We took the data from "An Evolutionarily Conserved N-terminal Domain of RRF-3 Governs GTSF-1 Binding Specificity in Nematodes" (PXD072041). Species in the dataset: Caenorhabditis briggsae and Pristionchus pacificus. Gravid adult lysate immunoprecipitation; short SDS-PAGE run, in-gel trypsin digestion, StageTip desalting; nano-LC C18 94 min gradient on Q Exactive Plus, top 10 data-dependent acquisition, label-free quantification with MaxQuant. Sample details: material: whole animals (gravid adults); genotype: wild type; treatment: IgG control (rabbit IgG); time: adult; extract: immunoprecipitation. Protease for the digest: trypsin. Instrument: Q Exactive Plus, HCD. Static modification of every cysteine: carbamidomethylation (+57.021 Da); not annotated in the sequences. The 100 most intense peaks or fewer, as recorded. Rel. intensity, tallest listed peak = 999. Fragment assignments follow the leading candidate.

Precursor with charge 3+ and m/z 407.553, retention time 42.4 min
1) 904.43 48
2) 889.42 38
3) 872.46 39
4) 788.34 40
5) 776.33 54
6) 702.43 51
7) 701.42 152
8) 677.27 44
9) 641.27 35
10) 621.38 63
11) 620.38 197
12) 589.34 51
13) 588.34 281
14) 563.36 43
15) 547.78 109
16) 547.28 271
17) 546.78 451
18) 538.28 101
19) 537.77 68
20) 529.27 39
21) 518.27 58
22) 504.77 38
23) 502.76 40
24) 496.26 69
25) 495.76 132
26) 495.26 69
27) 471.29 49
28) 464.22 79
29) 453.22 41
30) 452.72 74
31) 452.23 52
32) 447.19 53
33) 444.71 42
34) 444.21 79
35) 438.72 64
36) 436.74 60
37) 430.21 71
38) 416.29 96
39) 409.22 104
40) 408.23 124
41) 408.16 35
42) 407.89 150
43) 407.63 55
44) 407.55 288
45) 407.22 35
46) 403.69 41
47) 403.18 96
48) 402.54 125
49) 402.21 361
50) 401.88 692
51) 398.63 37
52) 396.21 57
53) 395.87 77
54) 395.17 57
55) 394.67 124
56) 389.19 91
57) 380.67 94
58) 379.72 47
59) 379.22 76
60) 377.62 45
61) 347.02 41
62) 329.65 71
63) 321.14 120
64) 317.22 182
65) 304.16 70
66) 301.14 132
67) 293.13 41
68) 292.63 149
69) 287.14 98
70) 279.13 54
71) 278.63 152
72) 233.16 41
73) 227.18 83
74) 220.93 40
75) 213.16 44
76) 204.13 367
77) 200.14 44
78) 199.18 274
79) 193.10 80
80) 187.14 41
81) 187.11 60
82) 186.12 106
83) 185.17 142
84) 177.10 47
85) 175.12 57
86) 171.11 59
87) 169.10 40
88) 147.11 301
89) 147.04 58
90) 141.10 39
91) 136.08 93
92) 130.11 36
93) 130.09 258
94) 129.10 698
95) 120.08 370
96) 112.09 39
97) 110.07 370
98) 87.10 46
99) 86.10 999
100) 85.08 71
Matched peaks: 86.10 (immonium L/I) | 87.10 (immonium L/I isotope) | 110.07 (immonium H) | 120.08 (immonium F) | 129.10 (y1-H2O) | 130.09 (y1-NH3) | 130.11 (y1-H2O isotope) | 136.08 (immonium Y) | 147.11 (y1) | 169.10 (b2-NH3) | 171.11 (internal-LG) | 185.17 (internal-VL-CO) | 186.12 (b2) | 187.11 (y2-NH3) | 204.13 (y2) | 213.16 (internal-VL) | 292.63 (b5-NH3++) | 293.13 (b5-NH3++ isotope) | 301.14 (b5++) | 304.16 (internal-GFV) | 317.22 (y3) | 321.14 (b6-NH3++) | 329.65 (b6++) | 379.22 (y7++) | 379.72 (y7++ isotope) | 394.67 (b7-NH3++) | 395.17 (b7-NH3++ isotope) | 401.88 (parent-NH3+++) | 402.21 (parent-NH3+++ isotope) | 402.54 (parent-NH3+++ 2nd isotope) | 403.18 (b7++) | 403.69 (b7++ isotope) | 407.55 (parent+++) | 407.89 (parent+++ isotope) | 416.29 (y4) | 436.74 (y8++) | 444.21 (b8-NH3++) | 444.71 (b8-NH3++ isotope) | 447.19 (b4-NH3) | 452.72 (b8++) | 453.22 (b8++ isotope) | 464.22 (b4) | 518.27 (y9++) | 537.77 (b10++) | 546.78 (y10++) | 547.28 (y10++ isotope) | 547.78 (y10++ 2nd isotope) | 563.36 (y5) | 620.38 (y6) | 621.38 (y6 isotope) | 641.27 (b6-NH3) | 788.34 (b7-NH3) | 872.46 (y8) | 904.43 (b8)
Proposed peptide: KGYDHGFVLGK (prob. 0.99)
Calculated monoisotopic mass: 1219.6350 Da
Matched intensity: 72%
Bond coverage: 10 of 10
Protein's organism: Pristionchus pacificus
Order not fixed by the main ion series: none